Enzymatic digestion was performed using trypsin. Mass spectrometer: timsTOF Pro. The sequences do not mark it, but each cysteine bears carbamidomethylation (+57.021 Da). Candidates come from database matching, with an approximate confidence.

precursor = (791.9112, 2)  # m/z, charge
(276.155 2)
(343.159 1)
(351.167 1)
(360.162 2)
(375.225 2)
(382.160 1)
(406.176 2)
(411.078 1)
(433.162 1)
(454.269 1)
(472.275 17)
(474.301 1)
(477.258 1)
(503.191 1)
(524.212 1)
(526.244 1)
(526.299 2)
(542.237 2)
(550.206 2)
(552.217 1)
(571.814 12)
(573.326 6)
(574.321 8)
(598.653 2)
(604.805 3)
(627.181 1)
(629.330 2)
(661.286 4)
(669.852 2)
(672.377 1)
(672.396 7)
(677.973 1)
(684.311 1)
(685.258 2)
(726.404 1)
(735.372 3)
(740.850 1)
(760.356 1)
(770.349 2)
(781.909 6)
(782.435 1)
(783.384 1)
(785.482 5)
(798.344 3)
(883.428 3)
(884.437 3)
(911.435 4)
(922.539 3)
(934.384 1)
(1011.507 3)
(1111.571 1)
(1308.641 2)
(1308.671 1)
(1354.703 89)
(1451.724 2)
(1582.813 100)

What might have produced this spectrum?
#1 LDPDGYHLVTPVEK: very high, 99%

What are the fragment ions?
precursor at 1582.813 | y12 at 1354.703 | y4 at 472.275 | y10^2 at 571.814 | y6 at 672.396 | y5 at 573.326 | y7 at 785.482 | b6 at 661.286 | b8 at 911.435 | y8 at 922.539 | a8+i at 884.437 | b7 at 798.344 | y13^2 at 735.372 | a8 at 883.428 | b11^2 at 604.805 | y3 at 375.225 | a7 at 770.349 | y13-H2O at 1451.724 | y11^2 at 629.330 | y2 at 276.155 | y4-H2O at 454.269

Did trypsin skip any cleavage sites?
There are none.

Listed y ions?
y2, y3, y4, y5, y6, y7, y8, y10, y11, y12 and y13.

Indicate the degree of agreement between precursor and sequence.
The error is +2.5 ppm, given a calculated m/z of 791.9092.